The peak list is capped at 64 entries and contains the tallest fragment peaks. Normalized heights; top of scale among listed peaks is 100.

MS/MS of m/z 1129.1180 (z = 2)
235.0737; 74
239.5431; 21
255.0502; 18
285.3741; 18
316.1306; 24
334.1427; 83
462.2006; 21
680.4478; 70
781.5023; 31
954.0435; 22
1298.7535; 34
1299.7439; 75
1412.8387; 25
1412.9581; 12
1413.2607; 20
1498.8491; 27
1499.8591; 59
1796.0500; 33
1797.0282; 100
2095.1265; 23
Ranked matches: {"M(+15.99)SVQPTVSLGGFE(+14.02)ITPPVVLR": "speculative, 35%", "another sequence or form": "fair, 65%"}
Observed mass: 2256.221 Da
Fragment ions: 680.4478 y6+ | 781.5023 y7+ | 1298.7535 y12+ | 1498.8491 y14+ | 1796.0500 y17+ | 235.0737 b2+ | 334.1427 b3+ | 462.2006 b4+ | 954.0435 y18-NH3++ | 316.1306 b3-H2O+

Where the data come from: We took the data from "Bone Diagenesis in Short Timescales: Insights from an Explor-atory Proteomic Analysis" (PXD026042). Biological source: Rattus rattus. Exploratory bottom-up proteomics of rat limb bones to see how post-mortem conditions affect bone protein decay over short forensic timescales. Whole carcasses and excised fleshed limbs were exposed on a plastic surface, and defleshed bones were buried in soil. Samples were retrieved at intervals over 28 weeks, with 0-week controls. Conditions of this sample: material: limb bone; extract: acid-insoluble guanidine hydrochloride extract. Protease: trypsin. Instrument of acquisition: Q Exactive HF.